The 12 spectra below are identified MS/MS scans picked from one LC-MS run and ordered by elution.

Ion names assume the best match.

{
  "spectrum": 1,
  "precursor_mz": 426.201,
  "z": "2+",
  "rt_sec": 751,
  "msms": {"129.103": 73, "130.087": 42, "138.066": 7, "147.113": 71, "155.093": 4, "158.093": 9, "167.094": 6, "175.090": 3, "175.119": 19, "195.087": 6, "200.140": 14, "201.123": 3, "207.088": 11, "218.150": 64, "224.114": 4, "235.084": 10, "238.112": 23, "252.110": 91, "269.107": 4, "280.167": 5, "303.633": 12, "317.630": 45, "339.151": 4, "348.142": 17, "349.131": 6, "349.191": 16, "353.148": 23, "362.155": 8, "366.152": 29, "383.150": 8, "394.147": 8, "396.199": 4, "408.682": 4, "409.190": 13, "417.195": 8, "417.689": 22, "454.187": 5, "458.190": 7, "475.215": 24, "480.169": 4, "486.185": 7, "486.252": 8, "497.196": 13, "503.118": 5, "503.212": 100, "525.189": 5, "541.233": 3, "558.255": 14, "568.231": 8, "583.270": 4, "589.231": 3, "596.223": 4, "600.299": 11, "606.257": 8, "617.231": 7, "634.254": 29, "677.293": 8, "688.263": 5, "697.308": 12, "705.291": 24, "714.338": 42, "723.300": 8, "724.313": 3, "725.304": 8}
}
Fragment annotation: 129.103 (y1-H2O), 130.087 (y1-NH3), 147.113 (y1), 200.140 (y2-H2O), 201.123 (y2-NH3), 218.150 (y2), 224.114 (a2), 235.084 (b2-NH3), 252.110 (b2), 269.107 (int. HM), 317.630 (b5^2), 348.142 (b3-H2O), 349.191 (y3), 353.148 (b6^2), 366.152 (b3), 383.150 (int. NHM), 417.195 (prec-H2O^2), 417.689 (prec-NH3^2), 454.187 (int. NHMA), 475.215 (a4), 486.185 (b4-NH3), 486.252 (y4), 497.196 (int. NNHM), 503.212 (b4), 583.270 (y5-NH3), 600.299 (y5), 606.257 (a5), 617.231 (b5-NH3), 634.254 (b5), 677.293 (a6), 688.263 (b6-NH3), 697.308 (y6-NH3), 705.291 (b6), 714.338 (y6)
Candidates:
#1 HNNHMAK: very high, 99%
Mods: none; Chemical formula: C34H54N14O10S

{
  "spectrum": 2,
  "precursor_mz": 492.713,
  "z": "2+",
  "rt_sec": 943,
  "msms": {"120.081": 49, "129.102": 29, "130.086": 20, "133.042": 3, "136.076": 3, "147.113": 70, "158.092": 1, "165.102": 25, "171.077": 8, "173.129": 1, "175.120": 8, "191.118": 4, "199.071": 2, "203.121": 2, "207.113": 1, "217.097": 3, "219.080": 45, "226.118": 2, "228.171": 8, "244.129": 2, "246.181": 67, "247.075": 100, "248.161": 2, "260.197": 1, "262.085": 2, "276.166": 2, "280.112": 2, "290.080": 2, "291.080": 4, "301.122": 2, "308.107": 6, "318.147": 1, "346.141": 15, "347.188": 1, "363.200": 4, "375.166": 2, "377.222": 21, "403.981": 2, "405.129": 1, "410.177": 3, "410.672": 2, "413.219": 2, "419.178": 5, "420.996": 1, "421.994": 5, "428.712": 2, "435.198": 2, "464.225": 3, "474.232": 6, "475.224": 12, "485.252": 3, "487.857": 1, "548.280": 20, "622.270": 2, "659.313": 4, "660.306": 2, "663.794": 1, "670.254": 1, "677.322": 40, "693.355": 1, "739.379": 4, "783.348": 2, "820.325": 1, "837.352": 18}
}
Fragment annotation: 120.081 (imm. F), 133.042 (imm. C(cam)), 158.092 (y1-NH3), 175.120 (y1), 276.166 (y2), 280.112 (a2), 308.107 (b2), 363.200 (y3), 410.177 (y7-H2O^2), 410.672 (y7-NH3^2), 419.178 (y7^2), 474.232 (y4-NH3), 548.280 (y5), 659.313 (y6-H2O), 677.322 (y6), 820.325 (y7-NH3), 837.352 (y7)
Candidates:
#1 FC[Carbamidomethyl]EGQSTR: very high, 99%
Mods: carbamidomethylation on C2; Chemical formula: C39H61N13O15S

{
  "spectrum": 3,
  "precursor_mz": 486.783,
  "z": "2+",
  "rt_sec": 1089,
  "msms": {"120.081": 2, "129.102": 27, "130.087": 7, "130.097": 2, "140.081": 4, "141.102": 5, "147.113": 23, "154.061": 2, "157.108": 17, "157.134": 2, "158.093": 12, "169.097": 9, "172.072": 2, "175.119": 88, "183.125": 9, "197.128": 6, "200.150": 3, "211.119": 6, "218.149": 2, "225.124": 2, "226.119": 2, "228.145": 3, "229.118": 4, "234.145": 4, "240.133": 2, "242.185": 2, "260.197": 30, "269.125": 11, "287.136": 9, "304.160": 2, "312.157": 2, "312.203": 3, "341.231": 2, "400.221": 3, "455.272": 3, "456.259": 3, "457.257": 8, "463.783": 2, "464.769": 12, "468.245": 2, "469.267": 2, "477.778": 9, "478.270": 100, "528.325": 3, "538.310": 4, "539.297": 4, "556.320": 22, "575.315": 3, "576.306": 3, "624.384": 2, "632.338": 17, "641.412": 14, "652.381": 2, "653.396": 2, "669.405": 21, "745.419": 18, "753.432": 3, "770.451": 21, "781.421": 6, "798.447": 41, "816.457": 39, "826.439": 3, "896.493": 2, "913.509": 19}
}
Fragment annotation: 157.108 (y1-H2O), 158.093 (y1-NH3), 175.119 (y1), 200.150 (a2), 211.119 (b2-NH3), 228.145 (b2), 287.136 (y2-NH3), 304.160 (y2), 341.231 (b3), 400.221 (y3-NH3), 455.272 (b5), 477.778 (prec-H2O^2), 478.270 (prec-NH3^2), 528.325 (a6), 538.310 (b6-H2O), 539.297 (b6-NH3), 556.320 (b6), 575.315 (y5), 632.338 (y6), 641.412 (a7), 652.381 (b7-NH3), 669.405 (b7), 745.419 (y7), 770.451 (a8), 781.421 (b8-NH3), 798.447 (b8), 816.457 (y8)
Candidates:
#1 RAIGGTIER: very high, 99%
Mods: none; Chemical formula: C40H73N15O13; Source protein: Serpin domain-containing protein (serpinf2a, A0A8C4DNB5); Protein positions: 69-77

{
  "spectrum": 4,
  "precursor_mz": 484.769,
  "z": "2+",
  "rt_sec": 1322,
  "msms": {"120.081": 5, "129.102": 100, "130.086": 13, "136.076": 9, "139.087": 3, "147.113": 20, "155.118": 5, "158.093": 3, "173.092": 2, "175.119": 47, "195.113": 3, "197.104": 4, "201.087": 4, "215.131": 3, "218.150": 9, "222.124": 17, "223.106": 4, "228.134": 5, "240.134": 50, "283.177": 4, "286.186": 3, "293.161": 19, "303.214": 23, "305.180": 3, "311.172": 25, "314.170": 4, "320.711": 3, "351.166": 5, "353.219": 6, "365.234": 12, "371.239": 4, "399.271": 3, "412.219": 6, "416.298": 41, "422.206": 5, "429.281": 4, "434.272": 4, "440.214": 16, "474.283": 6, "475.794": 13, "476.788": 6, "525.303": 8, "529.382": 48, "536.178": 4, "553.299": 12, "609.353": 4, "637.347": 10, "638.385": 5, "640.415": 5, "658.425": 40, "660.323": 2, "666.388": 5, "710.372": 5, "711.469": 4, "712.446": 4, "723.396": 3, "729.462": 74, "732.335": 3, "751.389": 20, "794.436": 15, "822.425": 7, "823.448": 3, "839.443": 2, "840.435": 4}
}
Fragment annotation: 120.081 (imm. F), 129.102 (y1-H2O), 130.086 (y1-NH3), 136.076 (imm. Y), 147.113 (y1), 197.104 (b2-NH3), 218.150 (y2), 474.283 (b4), 609.353 (a5), 637.347 (b5), 723.396 (a6), 751.389 (b6), 794.436 (a7), 822.425 (b7)
Candidates:
#1 GRIFYNAK: high, 90%
Mods: none; Chemical formula: C45H69N13O11; Source protein: Beta-2-glycoprotein 1 (LOC127354283, A0A8C4HII0); Protein positions: 273-280

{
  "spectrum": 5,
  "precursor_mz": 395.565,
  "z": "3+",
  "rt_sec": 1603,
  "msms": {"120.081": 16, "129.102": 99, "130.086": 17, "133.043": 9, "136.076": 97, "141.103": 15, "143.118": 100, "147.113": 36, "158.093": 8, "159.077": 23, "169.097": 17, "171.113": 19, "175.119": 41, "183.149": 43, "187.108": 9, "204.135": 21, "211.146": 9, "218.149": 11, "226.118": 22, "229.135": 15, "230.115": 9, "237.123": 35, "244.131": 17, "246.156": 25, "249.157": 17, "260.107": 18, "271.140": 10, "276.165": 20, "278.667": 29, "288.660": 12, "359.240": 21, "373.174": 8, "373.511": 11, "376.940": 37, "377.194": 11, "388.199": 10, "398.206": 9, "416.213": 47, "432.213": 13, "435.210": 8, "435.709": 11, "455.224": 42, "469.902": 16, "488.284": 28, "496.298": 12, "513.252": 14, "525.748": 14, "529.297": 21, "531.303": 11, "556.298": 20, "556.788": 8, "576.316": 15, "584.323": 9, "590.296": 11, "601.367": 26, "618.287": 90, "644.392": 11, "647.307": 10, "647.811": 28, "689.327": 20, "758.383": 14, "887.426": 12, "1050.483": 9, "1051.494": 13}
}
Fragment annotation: 129.102 (y1-H2O), 130.086 (y1-NH3), 133.043 (imm. C(cam)), 147.113 (y1), 211.146 (b2-NH3), 218.149 (y2), 388.199 (b3), 488.284 (y5), 584.323 (b5), 601.367 (y6)
Candidates:
#1 VKC[Carbamidomethyl]PVLGNVAK: high, 90%
Mods: carbamidomethylation on C3; Chemical formula: C52H93N15O14S; Source protein: complement subcomponent C1r (A0A8C4F8J9); Protein positions: 286-296

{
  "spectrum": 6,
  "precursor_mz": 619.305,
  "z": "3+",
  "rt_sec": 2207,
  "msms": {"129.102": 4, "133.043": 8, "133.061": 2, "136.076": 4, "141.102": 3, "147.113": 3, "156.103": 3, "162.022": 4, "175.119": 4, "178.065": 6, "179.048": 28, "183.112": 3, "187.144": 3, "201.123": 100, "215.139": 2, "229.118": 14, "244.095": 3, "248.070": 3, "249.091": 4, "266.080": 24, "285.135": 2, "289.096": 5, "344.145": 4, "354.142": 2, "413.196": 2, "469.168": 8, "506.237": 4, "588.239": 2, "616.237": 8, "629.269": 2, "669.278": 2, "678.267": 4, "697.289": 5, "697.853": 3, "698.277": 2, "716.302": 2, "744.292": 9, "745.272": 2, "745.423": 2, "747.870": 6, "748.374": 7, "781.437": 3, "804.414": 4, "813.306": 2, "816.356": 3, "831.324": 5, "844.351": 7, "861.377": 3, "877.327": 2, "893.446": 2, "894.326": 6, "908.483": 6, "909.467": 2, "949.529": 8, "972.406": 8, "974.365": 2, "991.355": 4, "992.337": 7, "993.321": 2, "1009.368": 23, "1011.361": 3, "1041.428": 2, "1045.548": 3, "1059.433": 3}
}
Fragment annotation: 136.076 (imm. Y), 175.119 (y1), 249.091 (b2), 745.423 (y6), 747.870 (y12^2), 748.374 (y12^2 M+1), 804.414 (y13^2), 908.483 (y7), 1045.548 (y8)
Candidates:
#1 M[Oxidation]TLTGQYHYLDDKVR: high, 90%
Mods: oxidation on M1; Chemical formula: C81H126N22O26S; Source protein: Angiotensinogen (agt, A0A8C4E112); Protein positions: 290-304
Apparently also in the isolation window: DIDSEHFQSC[Carbamidomethyl] (2+), giving 179.048 (y1), 229.118 (b2), 266.080 (y2), 344.145 (b3), 678.267 (y5), 844.351 (b7), 972.406 (b8), 1009.368 (y8), 1059.433 (b9)

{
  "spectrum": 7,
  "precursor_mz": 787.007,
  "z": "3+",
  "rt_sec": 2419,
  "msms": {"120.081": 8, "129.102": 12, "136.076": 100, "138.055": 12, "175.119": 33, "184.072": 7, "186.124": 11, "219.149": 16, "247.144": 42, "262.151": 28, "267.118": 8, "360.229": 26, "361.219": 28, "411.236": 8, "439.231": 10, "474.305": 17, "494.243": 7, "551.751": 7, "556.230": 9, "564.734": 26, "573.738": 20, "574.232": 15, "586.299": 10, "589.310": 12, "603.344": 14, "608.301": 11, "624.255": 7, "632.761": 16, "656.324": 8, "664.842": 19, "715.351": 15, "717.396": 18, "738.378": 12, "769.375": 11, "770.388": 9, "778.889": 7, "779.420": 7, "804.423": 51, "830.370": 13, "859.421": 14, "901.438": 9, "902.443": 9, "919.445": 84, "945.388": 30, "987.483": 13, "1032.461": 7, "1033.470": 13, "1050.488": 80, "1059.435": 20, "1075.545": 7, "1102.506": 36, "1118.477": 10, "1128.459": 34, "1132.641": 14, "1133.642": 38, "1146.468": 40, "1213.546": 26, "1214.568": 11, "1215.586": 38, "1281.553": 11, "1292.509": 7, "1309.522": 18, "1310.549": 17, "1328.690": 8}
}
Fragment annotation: 136.076 (imm. Y), 175.119 (y1), 186.124 (a2), 262.151 (y2), 361.219 (y3), 474.305 (y4), 564.734 (b10-H2O^2), 573.738 (b10^2), 586.299 (b5), 603.344 (y5), 715.351 (b6), 717.396 (y6), 804.423 (y7), 830.370 (b7), 901.438 (y8-H2O), 902.443 (y8-H2O M+1), 919.445 (y8), 945.388 (b8), 1032.461 (y9-H2O), 1033.470 (y9-NH3), 1050.488 (y9), 1059.435 (b9), 1118.477 (a10), 1128.459 (b10-H2O), 1146.468 (b10), 1213.546 (y10), 1292.509 (b11-NH3), 1309.522 (b11)
Candidates:
#1 NVRSEEDDNSYMDSNEIVSR: very high, 99%
Mods: none; Chemical formula: C93H147N29O41S; Source protein: Complement component c3-2 (C3, F8R8R1); Protein positions: 665-684

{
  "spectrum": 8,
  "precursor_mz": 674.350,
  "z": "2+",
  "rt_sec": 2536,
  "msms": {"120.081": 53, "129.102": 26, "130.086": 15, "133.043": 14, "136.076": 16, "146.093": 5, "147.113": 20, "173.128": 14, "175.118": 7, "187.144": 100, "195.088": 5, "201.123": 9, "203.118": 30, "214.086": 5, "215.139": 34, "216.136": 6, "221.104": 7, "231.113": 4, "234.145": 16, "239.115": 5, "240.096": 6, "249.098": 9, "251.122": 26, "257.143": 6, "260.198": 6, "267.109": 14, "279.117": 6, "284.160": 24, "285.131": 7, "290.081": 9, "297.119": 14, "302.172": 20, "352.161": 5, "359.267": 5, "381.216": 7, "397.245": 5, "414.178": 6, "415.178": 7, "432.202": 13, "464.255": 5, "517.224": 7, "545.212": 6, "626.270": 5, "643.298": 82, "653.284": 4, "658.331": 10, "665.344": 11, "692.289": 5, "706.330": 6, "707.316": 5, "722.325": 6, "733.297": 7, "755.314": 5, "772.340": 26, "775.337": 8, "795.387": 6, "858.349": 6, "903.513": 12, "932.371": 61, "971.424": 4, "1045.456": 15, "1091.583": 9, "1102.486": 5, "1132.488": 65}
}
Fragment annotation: 129.102 (y1-H2O), 130.086 (y1-NH3), 147.113 (y1), 239.115 (b2-H2O), 240.096 (b2-NH3), 260.198 (y2), 297.119 (b3-NH3), 359.267 (y3), 665.344 (prec-H2O^2), 858.349 (b8-H2O), 903.513 (y8), 971.424 (b9-H2O), 1091.583 (y10)
Candidates:
#1 QQGMTDTNIVIK: high, 90%
Mods: none; Chemical formula: C56H98N16O20S; Source protein: Protein AMBP (LOC127370529, A0A8P4GKL5); Protein positions: 171-182
Apparently also in the isolation window: TLSLC[Carbamidomethyl]EPNPC[Carbamidomethyl]R (2+), giving 175.118 (y1), 215.139 (b2), 302.172 (b3), 432.202 (y3), 643.298 (y5), 772.340 (y6), 932.371 (y7), 1045.456 (y8), 1132.488 (y9)

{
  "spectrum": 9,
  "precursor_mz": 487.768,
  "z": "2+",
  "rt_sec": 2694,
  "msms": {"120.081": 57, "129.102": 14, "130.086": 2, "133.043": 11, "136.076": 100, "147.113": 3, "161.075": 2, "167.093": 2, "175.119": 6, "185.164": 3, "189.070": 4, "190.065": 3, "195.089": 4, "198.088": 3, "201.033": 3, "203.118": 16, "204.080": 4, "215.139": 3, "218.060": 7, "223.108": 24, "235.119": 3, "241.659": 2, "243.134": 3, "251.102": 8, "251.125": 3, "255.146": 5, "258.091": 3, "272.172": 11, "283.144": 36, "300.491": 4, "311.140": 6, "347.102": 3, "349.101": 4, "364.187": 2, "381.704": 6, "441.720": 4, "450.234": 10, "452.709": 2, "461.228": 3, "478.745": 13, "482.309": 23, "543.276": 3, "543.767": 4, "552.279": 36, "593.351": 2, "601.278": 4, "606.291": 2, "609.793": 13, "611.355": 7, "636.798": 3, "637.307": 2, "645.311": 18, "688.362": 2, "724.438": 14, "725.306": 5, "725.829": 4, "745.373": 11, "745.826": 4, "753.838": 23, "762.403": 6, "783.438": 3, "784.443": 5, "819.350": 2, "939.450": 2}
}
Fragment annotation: 136.076 (imm. Y), 175.119 (y1), 223.108 (a2), 241.659 (y4^2), 251.102 (b2), 255.146 (y2-NH3), 272.172 (y2), 364.187 (b3), 482.309 (y4), 611.355 (y5), 724.438 (y6)
Candidates:
#1 SYLEPIPR: very high, 98%
Mods: none; Chemical formula: C45H71N11O13; Source protein: Vitronectin a (vtna, A0A8P4GGY1); Protein positions: 506-513

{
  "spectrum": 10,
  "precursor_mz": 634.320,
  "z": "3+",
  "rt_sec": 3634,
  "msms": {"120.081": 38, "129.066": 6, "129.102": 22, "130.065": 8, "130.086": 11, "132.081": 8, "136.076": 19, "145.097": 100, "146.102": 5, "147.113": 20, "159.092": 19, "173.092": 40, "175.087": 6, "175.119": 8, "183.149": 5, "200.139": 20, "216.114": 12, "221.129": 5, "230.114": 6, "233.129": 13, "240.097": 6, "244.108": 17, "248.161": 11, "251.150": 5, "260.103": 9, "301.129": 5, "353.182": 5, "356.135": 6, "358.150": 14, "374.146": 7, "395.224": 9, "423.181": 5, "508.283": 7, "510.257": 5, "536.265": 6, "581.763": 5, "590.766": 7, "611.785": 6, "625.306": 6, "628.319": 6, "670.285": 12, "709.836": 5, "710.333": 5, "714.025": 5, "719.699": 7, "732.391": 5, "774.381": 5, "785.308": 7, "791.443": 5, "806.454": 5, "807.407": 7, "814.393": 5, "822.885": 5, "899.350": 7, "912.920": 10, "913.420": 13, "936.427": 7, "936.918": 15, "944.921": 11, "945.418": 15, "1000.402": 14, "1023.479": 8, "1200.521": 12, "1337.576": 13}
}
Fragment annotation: 120.081 (imm. F), 129.102 (y1-H2O), 130.086 (y1-NH3), 147.113 (y1), 240.097 (b2-NH3), 353.182 (b3-NH3), 628.319 (prec-H2O^3), 709.836 (y12^2), 710.333 (y12^2 M+1), 807.407 (y7), 814.393 (y14-NH3^2), 1023.479 (y9)
Candidates:
#1 QQLLTFFSEGKSEC[Carbamidomethyl]VK: high, 90%
Mods: carbamidomethylation on C14; Chemical formula: C84H133N21O27S; Source protein: A disintegrin and metalloproteinase with thrombospondin motifs 13 (adamts13, A0A8C4IU10); Protein positions: 250-265

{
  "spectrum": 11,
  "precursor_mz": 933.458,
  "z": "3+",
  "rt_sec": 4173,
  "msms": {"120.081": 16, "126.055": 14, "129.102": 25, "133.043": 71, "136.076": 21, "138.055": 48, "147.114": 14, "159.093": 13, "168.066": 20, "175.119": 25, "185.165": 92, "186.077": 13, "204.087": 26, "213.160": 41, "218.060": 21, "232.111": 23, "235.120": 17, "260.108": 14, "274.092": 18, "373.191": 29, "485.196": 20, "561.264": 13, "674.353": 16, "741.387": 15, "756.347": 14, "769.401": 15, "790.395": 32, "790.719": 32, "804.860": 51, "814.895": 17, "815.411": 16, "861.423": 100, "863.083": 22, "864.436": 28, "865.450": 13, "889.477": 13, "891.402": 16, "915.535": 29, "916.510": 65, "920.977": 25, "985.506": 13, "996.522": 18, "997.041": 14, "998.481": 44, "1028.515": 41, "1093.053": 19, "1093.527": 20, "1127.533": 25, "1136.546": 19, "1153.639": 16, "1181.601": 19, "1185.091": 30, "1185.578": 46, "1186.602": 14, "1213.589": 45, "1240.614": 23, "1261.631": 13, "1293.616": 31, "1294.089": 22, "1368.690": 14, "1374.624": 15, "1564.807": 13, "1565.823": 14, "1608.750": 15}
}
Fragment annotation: 120.081 (imm. F), 133.043 (imm. C(cam)), 175.119 (y1), 185.165 (a2), 213.160 (b2), 218.060 (int. C[Carbamidomethyl]G), 232.111 (int. VC[Carbamidomethyl]-CO), 235.120 (int. HP), 260.108 (int. VC[Carbamidomethyl]), 373.191 (b3), 741.387 (y12^2), 814.895 (y13^2), 861.423 (y7), 864.436 (y14^2), 920.977 (y15^2), 996.522 (y17-CH4SO^2), 998.481 (y8), 1028.515 (y17^2), 1093.053 (y18^2), 1127.533 (y9), 1136.546 (y19^2), 1181.601 (y21-CH4SO^2), 1185.091 (y20^2), 1213.589 (y21^2), 1240.614 (y10), 1293.616 (y22^2), 1368.690 (y11)
Candidates:
#1 IVC[Carbamidomethyl]GPSESQLVM[Oxidation]LQLEHPAQFNER: very high, 99%
Mods: carbamidomethylation on C3 and oxidation on M12; Chemical formula: C120H192N34O39S2; Source protein: Macrophage stimulating 1 (mst1, A0A8P4K5J9); Protein positions: 615-638

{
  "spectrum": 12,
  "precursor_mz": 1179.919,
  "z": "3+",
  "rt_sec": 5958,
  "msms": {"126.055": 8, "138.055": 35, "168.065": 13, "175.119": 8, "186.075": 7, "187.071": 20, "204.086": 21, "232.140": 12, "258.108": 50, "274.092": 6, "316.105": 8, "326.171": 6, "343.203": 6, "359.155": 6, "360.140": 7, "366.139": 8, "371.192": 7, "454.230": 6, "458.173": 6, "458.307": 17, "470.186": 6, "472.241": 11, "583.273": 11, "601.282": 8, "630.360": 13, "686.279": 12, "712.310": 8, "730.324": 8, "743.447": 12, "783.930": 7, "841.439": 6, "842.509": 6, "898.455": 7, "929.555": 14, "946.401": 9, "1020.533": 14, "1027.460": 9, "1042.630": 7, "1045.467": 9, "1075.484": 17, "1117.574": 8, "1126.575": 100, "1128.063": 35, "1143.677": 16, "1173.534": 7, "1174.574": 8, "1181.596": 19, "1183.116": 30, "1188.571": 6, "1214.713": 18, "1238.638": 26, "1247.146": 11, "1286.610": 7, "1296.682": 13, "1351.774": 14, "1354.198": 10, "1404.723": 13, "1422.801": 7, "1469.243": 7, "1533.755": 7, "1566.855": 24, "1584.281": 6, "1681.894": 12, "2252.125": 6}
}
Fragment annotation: 175.119 (y1), 187.071 (b2), 232.140 (y2), 258.108 (b3), 326.171 (int. LPD), 360.140 (int. TEE), 371.192 (b4), 454.230 (b5-H2O), 458.173 (int. PDNM), 458.307 (y4), 472.241 (b5), 583.273 (b6-H2O), 601.282 (b6), 630.360 (y6), 686.279 (int. PDNMID), 712.310 (b7-H2O), 730.324 (b7), 743.447 (y7), 783.930 (y16^2), 841.439 (y17^2), 842.509 (y8), 929.555 (y9), 946.401 (b9), 1020.533 (y20^2), 1027.460 (b10-H2O), 1042.630 (y10), 1045.467 (b10), 1117.574 (y22-H2O^2), 1126.575 (y22^2), 1143.677 (y11), 1173.534 (b11), 1183.116 (y23^2), 1214.713 (y12), 1238.638 (y24-NH3^2), 1247.146 (y24^2), 1286.610 (b12), 1296.682 (y25^2), 1351.774 (y13), 1354.198 (y26^2), 1404.723 (y27^2), 1422.801 (y14), 1469.243 (y28^2), 1533.755 (y29^2), 1566.855 (y16), 1584.281 (y30^2), 1681.894 (y17), 2252.125 (y22)
Candidates:
#1 GEALTEETDVQLPDNMIDGSAHATLSVLGDILGR: very high, 99%
Mods: none; Chemical formula: C149H245N41O56S; Source protein: Alpha-2-macroglobulin (LOC127362163, A0A8P4KEH9); Protein positions: 942-975

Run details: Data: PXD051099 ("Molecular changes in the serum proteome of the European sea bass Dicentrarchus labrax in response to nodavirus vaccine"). Derived from Dicentrarchus labrax. Serum proteins run briefly into SDS-PAGE, excised as a single band, trypsin digested; peptides separated by reverse-phase nanoLC (Vanquish Neo) and analysed label-free on an Orbitrap Exploris 480. Conditions of this sample: material: blood serum. The protease here was trypsin. The measurements were made on Orbitrap Exploris 480.